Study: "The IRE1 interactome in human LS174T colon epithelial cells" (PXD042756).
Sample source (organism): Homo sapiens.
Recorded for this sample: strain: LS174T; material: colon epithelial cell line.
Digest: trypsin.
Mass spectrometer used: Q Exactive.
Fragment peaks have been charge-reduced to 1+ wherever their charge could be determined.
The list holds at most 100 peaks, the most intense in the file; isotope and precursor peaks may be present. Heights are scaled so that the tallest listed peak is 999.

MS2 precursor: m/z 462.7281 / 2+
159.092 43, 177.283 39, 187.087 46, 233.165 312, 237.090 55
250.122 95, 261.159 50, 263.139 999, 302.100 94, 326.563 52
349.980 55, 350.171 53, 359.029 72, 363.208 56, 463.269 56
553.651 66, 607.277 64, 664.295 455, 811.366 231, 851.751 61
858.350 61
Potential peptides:
1. LFGDELCK, probability 99%
PTMs: none; Molecular formula: C41H65N9O13S; Calculated mass: 923.4423 Da; Share of listed intensity explained: 45%; Cleavages seen: 5 of 7; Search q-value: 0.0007; Precursor neutral mass: 923.442 Da; Termini: one end was not made by the enzyme
Peak annotations: 233.17: a2, 250.12: y2, 261.16: b2, 302.10: int GDE, 363.21: y3, 607.28: y5, 664.30: y6, 811.37: y7